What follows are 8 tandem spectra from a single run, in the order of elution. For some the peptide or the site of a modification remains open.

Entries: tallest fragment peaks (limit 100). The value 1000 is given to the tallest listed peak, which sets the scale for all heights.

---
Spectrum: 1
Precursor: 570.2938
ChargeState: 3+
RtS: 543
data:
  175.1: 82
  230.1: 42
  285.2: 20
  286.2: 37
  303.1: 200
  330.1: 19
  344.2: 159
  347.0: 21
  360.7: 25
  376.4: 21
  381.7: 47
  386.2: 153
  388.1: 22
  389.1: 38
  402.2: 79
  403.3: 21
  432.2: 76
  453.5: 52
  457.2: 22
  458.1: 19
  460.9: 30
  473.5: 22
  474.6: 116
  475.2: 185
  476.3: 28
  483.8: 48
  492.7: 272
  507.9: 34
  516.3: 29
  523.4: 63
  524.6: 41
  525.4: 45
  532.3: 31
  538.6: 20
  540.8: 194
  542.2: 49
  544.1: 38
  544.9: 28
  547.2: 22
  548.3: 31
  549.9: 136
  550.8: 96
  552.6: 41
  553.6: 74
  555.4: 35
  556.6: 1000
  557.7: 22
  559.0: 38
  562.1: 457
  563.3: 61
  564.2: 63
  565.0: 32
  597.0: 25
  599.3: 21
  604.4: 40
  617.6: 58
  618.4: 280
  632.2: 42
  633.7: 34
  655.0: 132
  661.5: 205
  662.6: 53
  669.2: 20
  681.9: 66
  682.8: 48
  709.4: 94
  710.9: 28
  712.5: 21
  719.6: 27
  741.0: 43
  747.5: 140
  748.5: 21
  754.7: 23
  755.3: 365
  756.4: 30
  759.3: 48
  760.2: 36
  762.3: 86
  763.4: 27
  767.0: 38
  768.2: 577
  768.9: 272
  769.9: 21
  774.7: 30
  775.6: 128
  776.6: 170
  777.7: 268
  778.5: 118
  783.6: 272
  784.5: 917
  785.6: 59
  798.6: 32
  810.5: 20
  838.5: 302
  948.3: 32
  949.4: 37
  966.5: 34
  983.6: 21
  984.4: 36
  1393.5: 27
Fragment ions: y1 = 175.1; y8 = 762.3; y8^2 = 381.7; b2 = 344.2; b3 = 475.2; b4 = 562.1; b8^2 = 474.6; b15^2 = 768.2; b3-H2O = 457.2; b3 M+1 = 476.3; b4 M+1 = 563.3; y8 M+1 = 763.4
Best match: [TMT6plex]-GGMSGR[Dimethyl]GSFAPGGASR [0.35]; alternatively [TMT6plex]-FDGQTGADREVQR selected as M+1 [0.20]
The evidence is split between these peptides.

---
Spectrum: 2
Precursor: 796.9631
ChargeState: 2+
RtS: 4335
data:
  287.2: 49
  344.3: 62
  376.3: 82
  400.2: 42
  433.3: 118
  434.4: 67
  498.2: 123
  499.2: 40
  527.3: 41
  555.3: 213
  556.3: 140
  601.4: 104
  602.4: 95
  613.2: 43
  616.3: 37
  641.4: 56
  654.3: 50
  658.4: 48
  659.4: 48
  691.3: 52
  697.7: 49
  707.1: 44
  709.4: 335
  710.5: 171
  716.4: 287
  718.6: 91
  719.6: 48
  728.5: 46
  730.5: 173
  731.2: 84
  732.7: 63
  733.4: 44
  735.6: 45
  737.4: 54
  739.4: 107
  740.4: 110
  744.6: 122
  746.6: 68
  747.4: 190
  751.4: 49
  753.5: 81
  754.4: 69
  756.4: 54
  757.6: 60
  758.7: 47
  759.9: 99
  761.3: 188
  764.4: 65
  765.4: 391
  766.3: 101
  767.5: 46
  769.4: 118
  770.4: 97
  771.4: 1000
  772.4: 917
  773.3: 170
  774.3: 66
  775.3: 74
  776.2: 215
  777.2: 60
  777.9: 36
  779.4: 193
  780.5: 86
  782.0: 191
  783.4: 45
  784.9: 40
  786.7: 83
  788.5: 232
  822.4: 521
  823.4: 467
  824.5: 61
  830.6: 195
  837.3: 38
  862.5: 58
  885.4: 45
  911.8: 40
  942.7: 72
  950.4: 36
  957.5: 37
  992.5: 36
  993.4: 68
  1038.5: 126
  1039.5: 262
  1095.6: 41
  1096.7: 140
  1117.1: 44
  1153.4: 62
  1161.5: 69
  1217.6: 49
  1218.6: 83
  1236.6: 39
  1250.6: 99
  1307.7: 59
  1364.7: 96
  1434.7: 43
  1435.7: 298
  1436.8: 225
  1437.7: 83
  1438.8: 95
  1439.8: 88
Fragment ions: y1 = 376.3; y2 = 433.3; y4 = 601.4; y5 = 658.4; y6 = 771.4; y9 = 1038.5; y10 = 1095.6; b1 = 287.2; b2 = 344.3; b4 = 498.2; b5 = 555.3; b7 = 709.4; b8 = 822.4; b10 = 992.5; b13 = 1217.6; y5-NH3 = 641.4; y6-H2O = 753.5; b7-H2O = 691.3; a5 = 527.3; b4 M+1 = 499.2; b7 M+1 = 710.5
Best match: [TMT6plex]-GGPGGPGLP[Oxidation]GPAGK[TMT6plex] [0.90]

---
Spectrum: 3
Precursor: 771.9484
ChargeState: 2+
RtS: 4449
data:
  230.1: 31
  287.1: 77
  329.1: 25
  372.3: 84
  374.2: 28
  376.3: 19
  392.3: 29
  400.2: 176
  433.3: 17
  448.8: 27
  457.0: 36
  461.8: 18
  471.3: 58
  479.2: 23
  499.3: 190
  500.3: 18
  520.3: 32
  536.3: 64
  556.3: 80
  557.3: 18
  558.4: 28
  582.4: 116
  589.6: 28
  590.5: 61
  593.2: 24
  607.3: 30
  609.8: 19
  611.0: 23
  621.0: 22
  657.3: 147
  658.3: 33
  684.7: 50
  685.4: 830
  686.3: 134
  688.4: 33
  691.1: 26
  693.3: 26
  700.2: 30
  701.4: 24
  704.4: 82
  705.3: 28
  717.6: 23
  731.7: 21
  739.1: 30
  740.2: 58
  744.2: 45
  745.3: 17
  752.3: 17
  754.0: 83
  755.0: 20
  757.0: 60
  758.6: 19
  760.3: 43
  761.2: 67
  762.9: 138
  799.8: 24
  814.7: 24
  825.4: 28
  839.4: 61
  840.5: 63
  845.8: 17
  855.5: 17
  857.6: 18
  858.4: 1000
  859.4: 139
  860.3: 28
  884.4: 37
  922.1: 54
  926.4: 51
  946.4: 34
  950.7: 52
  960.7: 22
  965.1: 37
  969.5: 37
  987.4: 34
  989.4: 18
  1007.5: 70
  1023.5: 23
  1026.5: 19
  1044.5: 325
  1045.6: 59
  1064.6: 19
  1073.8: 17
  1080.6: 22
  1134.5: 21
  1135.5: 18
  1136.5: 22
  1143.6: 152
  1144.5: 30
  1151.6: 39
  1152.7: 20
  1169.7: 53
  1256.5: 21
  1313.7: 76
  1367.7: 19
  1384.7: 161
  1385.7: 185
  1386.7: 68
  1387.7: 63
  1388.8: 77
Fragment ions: no assignments
Best match: none found

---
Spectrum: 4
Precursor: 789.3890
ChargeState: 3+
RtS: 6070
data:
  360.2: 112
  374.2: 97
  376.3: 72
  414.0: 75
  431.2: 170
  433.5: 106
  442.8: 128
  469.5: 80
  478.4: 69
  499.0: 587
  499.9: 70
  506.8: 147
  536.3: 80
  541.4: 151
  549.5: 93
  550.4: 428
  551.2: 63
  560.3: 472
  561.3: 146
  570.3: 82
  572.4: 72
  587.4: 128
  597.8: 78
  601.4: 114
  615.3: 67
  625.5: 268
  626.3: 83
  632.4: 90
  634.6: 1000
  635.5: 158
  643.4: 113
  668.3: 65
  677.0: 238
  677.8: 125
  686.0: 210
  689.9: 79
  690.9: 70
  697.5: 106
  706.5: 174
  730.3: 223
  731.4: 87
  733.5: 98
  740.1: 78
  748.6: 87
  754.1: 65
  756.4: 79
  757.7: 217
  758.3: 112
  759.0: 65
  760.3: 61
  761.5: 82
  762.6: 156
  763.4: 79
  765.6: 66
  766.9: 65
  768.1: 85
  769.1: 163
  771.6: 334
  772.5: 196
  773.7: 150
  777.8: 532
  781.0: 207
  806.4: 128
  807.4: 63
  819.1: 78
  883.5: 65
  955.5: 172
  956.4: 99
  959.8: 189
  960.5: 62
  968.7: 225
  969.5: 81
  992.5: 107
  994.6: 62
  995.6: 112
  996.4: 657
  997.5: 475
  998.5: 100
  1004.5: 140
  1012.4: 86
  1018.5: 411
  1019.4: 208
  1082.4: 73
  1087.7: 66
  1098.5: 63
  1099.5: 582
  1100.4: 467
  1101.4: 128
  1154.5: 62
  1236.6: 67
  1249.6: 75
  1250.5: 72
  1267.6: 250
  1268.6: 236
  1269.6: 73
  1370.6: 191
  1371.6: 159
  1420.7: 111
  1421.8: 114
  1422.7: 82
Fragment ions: y3 = 360.2; y4 = 431.2; y6 = 601.4; y10 = 996.4; y10^2 = 499.0; y12 = 1154.5; y13 = 1267.6; y13^2 = 634.6; y15^2 = 706.5; b2 = 374.2; b5 = 615.3; b6 = 730.3; b9 = 955.5; b10 = 1012.4; b11 = 1099.5; b11^2 = 550.4; b14 = 1370.6; b14^2 = 686.0; b20^2 = 968.7; y13-H2O = 1249.6; b12-H2O^2 = 597.8; b6 M+1 = 731.4; b9 M+1 = 956.4; y10 M+1 = 997.5; b11 M+1 = 1100.4; y13 M+1 = 1268.6; b14 M+1 = 1371.6
Best match: [TMT6plex]-GSP[Oxidation]GADGPAGSP[Oxidation]GTP[Oxidation]GPQGIAGQR [0.65]; alternatively [TMT6plex]-GSP[Oxidation]GADGPAGSP[Oxidation]GTPGP[Oxidation]QGIAGQR [0.10]
The site of the modification is ambiguous.

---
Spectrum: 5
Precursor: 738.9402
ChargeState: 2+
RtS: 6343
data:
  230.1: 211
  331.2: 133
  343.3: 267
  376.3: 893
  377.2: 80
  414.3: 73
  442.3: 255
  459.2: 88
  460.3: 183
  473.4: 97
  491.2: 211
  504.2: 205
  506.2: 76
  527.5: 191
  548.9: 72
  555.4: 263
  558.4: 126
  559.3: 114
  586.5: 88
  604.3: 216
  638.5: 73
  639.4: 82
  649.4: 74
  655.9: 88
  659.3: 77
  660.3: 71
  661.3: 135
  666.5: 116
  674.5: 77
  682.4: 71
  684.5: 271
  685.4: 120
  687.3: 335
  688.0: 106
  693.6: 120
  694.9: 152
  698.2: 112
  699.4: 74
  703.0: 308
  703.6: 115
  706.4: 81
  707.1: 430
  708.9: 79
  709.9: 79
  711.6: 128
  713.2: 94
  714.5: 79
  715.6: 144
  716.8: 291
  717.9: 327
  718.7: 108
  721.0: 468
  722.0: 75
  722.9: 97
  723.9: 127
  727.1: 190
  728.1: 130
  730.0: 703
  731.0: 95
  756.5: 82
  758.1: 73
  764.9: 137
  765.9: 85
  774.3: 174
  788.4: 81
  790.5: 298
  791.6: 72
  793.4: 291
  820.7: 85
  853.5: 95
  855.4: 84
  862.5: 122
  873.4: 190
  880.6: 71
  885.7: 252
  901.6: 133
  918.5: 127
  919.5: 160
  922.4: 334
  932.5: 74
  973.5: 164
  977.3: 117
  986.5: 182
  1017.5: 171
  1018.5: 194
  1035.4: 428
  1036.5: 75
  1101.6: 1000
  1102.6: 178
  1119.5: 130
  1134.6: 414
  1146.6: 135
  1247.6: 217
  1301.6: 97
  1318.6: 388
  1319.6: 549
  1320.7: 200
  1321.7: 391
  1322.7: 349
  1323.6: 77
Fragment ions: y1 = 376.3; y2 = 491.2; y3 = 604.3; y5 = 790.5; y6 = 918.5; y7 = 1017.5; y8 = 1146.6; b1 = 331.2; b2 = 460.3; b3 = 559.3; b4 = 687.3; b6 = 873.4; b7 = 986.5; b8 = 1101.6; b6-H2O = 855.4; a4 = 659.3; p-H2O^2 = 730.0; y1 M+1 = 377.2; y5 M+1 = 791.6; b8 M+1 = 1102.6
Best match: [TMT6plex]-TQ[Deamidated]VQSVIDK[TMT6plex] [0.55]; alternatively [TMT6plex]-TQVQ[Deamidated]SVIDK[TMT6plex] [0.40]
The site of the modification is ambiguous.

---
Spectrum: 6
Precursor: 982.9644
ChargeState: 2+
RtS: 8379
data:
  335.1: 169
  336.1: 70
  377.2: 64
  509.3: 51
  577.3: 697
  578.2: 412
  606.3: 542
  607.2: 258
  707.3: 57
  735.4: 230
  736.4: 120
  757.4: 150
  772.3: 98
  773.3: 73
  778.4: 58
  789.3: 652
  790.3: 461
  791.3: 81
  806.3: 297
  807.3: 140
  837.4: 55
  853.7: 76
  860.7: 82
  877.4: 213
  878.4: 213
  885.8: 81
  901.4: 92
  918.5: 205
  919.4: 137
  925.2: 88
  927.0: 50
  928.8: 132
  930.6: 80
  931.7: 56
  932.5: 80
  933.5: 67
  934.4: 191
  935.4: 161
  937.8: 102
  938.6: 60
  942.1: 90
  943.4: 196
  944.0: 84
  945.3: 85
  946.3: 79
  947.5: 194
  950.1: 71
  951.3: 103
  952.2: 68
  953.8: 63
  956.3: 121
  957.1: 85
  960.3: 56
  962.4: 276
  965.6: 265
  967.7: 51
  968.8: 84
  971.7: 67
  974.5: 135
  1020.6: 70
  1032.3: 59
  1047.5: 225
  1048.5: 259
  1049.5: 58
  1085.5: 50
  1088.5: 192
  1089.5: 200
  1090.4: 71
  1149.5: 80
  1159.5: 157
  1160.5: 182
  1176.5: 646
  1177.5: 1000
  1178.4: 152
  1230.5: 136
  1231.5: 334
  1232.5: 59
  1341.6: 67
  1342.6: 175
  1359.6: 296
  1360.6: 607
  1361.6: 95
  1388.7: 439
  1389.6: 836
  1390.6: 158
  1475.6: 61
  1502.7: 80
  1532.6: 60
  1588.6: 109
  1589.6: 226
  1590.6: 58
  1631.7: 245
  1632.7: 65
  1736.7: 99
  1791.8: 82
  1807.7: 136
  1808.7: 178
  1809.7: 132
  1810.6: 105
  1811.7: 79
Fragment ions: y2 = 335.1; y4 = 577.3; y6 = 789.3; y9 = 1088.5; y10 = 1159.5; y11 = 1230.5; y12 = 1359.6; y15 = 1588.6; b1 = 377.2; b4 = 606.3; b5 = 735.4; b6 = 806.3; b7 = 877.4; b8 = 934.4; b9 = 1047.5; b10 = 1176.5; b12 = 1388.7; y6-NH3 = 772.3; y7-NH3 = 901.4; y12-H2O = 1341.6; y14-H2O^2 = 757.4; a5 = 707.3; a6 = 778.4; a12 = 1360.6; b4 M+1 = 607.2; b5 M+1 = 736.4; b6 M+1 = 807.3
Best match: [TMT6plex]-FGGDEAAGLEPDLEC[Carbamidomethyl]R [0.99]

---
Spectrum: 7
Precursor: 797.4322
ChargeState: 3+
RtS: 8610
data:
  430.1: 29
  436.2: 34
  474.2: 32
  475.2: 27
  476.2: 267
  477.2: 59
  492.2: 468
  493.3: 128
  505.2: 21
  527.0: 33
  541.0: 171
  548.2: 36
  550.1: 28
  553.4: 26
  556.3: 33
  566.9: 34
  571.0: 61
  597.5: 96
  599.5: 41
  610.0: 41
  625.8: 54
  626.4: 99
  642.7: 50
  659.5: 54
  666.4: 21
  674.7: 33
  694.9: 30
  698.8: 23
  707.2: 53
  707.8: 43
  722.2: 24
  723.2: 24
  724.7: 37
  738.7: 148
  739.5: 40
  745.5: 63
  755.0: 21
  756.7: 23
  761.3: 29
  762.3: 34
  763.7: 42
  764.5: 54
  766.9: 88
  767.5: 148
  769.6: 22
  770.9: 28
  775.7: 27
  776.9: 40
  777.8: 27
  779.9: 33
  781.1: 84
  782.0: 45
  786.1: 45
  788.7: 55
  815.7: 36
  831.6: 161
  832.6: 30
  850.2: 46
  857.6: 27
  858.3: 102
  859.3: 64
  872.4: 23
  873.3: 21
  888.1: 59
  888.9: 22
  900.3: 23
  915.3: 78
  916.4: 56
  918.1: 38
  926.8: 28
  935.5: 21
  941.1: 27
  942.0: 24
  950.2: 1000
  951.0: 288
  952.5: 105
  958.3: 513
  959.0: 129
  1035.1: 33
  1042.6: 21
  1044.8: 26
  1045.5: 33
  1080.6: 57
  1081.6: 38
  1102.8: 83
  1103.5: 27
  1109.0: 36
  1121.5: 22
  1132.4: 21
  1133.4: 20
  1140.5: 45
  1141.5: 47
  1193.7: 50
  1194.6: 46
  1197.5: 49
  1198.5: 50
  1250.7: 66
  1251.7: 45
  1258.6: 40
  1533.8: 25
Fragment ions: y4 = 492.2; y7 = 761.3; y8 = 858.3; y9 = 915.3; y11 = 1140.5; y12 = 1197.5; b3 = 556.3; b8^2 = 476.2; b9 = 1080.6; b9^2 = 541.0; b10 = 1193.7; b10^2 = 597.5; b11 = 1250.7; b11^2 = 625.8; b13^2 = 738.7; b14^2 = 766.9; b18^2 = 950.2; y4-H2O = 474.2; y4 M+1 = 493.3; y8 M+1 = 859.3; y9 M+1 = 916.4; b9 M+1 = 1081.6; b10 M+1 = 1194.6; b11 M+1 = 1251.7
Best match: [TMT6plex]-RGLPGALGEIGPQGPPGDP[Oxidation]GFR [0.85]

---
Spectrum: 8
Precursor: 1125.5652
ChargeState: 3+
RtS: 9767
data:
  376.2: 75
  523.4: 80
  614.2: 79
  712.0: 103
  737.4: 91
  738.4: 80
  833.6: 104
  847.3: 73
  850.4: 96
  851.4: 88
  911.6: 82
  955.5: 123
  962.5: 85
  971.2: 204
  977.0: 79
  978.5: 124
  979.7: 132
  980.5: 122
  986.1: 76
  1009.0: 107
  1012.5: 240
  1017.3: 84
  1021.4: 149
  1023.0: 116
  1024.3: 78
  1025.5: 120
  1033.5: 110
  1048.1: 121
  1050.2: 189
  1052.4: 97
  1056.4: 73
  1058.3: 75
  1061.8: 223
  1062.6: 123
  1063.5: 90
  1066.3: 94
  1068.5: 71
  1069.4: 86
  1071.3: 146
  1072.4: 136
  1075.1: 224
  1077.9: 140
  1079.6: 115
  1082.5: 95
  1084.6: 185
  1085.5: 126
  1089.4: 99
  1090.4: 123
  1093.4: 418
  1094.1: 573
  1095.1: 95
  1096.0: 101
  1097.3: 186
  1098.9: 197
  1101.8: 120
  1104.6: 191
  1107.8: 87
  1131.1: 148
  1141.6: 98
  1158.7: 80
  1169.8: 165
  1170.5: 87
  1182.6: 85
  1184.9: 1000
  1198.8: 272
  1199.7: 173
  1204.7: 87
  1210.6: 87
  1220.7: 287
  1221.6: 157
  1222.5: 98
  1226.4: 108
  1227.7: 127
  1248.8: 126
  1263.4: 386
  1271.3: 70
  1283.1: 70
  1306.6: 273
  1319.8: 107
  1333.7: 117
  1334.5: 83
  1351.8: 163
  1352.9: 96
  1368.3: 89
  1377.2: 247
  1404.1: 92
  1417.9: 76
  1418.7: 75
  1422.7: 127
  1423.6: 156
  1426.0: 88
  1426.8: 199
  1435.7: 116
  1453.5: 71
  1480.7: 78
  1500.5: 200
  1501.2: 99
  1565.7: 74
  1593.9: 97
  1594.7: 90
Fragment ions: y1 = 376.2; y2 = 523.4; y4 = 737.4; y5 = 850.4; y6 = 978.5; y8 = 1220.7; y9 = 1333.7; b8 = 1170.5; b9 = 1227.7; b9^2 = 614.2; b11 = 1423.6; b12 = 1480.7; b16^2 = 971.2; b17^2 = 1021.4; b18^2 = 1077.9; b21^2 = 1263.4; b22^2 = 1319.8; b23^2 = 1377.2; b24^2 = 1426.8; b25^2 = 1500.5; y18-H2O^2 = 1094.1; y19-H2O^2 = 1158.7; b10-H2O = 1306.6; b23-H2O^2 = 1368.3; y8 M+1 = 1221.6
Best match: [TMT6plex]-AEEHEESQ[Deamidated]GPVGTETETINQQLDVFK[TMT6plex] [0.40]; alternatively [TMT6plex]-AEEHEESQGPVGTETETINQQ[Deamidated]LDVFK[TMT6plex] [0.15]; alternatively [TMT6plex]-AEEHEESQGPVGTETETINQ[Deamidated]QLDVFK[TMT6plex] [0.05]
The site of the modification is ambiguous.

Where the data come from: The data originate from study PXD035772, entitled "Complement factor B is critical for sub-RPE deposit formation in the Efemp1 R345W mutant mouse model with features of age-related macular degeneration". In terms of species, the sample is from Mus musculus. The study tests whether alternative complement pathway factor B (Cfb) is needed for sub-RPE deposit formation in Efemp1 R345W knock-in mice, a model with features of age-related macular degeneration. Eye proteomes from aged mice of different genotypes were compared by TMT11 multiplexed quantitative proteomics. All runs are fractions of one pooled labelled sample. Digestion enzyme: trypsin. Tandem mass spectra were obtained on Orbitrap Fusion Lumos by means of CID fragmentation. Fragment tolerance: 0.5 m/z.